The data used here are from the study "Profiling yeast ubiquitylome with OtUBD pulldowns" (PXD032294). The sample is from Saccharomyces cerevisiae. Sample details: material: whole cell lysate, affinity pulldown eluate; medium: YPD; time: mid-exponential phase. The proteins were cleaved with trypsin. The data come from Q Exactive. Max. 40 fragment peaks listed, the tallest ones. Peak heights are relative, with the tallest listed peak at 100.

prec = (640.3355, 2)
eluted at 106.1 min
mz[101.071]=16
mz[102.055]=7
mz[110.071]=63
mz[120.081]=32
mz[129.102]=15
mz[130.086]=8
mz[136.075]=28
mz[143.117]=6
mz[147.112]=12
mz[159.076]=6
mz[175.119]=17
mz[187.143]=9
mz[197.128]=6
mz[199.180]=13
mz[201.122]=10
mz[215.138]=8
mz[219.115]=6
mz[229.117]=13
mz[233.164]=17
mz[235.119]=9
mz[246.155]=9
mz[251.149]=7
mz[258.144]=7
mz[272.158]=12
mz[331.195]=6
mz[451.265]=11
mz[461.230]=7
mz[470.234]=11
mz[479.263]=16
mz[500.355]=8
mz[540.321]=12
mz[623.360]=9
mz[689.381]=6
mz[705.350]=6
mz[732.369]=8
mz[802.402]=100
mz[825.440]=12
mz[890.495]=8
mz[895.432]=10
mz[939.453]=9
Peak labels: y1-H2O 129.102, y1-NH3 130.086, imm Y 136.075, y1 147.112, b2 159.076, b3 272.158, y3 331.195, y6 732.369, y7 895.432
Best match: TGLIYWTNPSK (99%)
Modified residues: none | Elemental formula: C60H90N14O17 | Monoisotopic mass: 1278.6608 Da | Explained intensity: 18% | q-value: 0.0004 | Protein: Reticulon-like protein 2 (RTN2, Q12443) | Protein positions: 31-41 | Species: Saccharomyces cerevisiae | Order taken from the database: T1-G2, W6-N8, P9-S10